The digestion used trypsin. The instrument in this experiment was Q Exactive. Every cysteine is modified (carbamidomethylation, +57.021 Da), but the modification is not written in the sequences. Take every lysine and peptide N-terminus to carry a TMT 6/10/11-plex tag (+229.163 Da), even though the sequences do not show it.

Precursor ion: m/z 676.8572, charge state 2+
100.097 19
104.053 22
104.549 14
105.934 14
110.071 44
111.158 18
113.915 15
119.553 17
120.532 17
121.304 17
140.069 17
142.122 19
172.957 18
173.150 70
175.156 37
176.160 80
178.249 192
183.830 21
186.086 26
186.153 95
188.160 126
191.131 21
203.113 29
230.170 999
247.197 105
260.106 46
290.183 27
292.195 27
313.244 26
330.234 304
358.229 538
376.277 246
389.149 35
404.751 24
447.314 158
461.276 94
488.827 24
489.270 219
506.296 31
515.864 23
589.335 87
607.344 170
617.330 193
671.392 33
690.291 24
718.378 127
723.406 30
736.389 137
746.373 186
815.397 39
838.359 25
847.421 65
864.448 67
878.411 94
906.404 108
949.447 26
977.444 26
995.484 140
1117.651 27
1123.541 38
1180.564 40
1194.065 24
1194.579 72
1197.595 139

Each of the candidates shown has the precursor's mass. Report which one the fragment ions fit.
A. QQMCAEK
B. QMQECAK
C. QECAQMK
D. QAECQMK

QMQECAK, option B. Matching b and y ions: 6 for A, 12 for B, 4 for C and 4 for D.

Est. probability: 0.99
Interpreted peaks: 104.053 (Imm-M); 230.170 (tag ion); 260.106 (int MQ); 330.234 (a1); 358.229 (b1); 376.277 (y1); 389.149 (int MQE); 447.314 (y2); 461.276 (a2); 489.270 (b2); 589.335 (a3); 607.344 (y3); 617.330 (b3); 718.378 (y4-H2O); 736.389 (y4); 746.373 (b4); 847.421 (y5-NH3); 864.448 (y5); 878.411 (a5); 906.404 (b5); 949.447 (a6); 977.444 (b6); 995.484 (y6)